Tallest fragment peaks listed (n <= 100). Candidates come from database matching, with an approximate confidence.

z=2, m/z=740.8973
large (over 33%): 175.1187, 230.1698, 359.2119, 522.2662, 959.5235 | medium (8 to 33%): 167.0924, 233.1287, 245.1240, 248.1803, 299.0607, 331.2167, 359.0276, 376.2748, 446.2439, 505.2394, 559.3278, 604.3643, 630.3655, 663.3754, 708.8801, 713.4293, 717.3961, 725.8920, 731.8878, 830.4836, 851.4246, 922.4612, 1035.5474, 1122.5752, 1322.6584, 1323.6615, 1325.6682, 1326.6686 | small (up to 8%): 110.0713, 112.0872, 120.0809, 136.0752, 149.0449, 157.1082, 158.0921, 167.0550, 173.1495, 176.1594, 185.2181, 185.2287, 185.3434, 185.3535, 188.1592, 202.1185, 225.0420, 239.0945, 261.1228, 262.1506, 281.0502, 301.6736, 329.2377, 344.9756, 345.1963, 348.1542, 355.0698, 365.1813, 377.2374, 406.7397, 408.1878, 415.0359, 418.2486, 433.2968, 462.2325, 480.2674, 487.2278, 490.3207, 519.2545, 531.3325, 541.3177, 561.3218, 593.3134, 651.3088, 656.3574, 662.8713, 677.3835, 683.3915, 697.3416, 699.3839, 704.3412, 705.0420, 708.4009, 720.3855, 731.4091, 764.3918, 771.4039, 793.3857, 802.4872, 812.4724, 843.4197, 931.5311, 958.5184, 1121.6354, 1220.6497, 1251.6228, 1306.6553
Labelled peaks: [(112.09, "imm R-NH3"), (136.08, "imm Y"), (157.11, "y1-H2O"), (158.09, "y1-NH3"), (175.12, "y1"), (230.17, "tag ion"), (233.13, "int PY-CO"), (245.12, "y2-NH3"), (261.12, "int PY"), (262.15, "y2"), (331.22, "a1"), (348.15, "int PYS"), (359.21, "b1"), (408.19, "y3-NH3"), (418.25, "a2"), (446.24, "b2"), (505.24, "y4-NH3"), (522.27, "y4"), (531.33, "a3"), (541.32, "b3-H2O"), (559.33, "b3"), (630.37, "b4"), (651.31, "y5"), (699.38, "b5-H2O"), (717.40, "b5"), (731.89, "parent-H2O++"), (764.39, "y6"), (802.49, "a6"), (812.47, "b6-H2O"), (830.48, "b6"), (851.42, "y7"), (922.46, "y8"), (931.53, "a7"), (959.52, "b7"), (1035.55, "y9"), (1122.58, "y10")]
Suggested sequence: [+229.1629]-ESIASLEPYSR
Match probability: 99%
Alternative assignments: n/a
Modified residues: a TMT 6/10/11-plex tag on the N-terminus | Theoretical neutral mass: 1479.7772 Da | Intensity explained: 58% | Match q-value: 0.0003 | Species: Oceanidesulfovibrio marinus | Residues whose order the peaks leave open: P8-Y9

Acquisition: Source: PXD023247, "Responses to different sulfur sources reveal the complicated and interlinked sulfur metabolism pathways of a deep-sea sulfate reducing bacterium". Sample species: Oceanidesulfovibrio marinus. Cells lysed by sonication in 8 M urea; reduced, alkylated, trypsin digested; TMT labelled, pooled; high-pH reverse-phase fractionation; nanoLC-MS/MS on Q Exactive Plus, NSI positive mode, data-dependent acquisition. The sample: run type: fraction series; strain: CS1; material: cells. The digesting enzyme was trypsin. Acquisition details: instrument Q Exactive Plus, fragmentation HCD.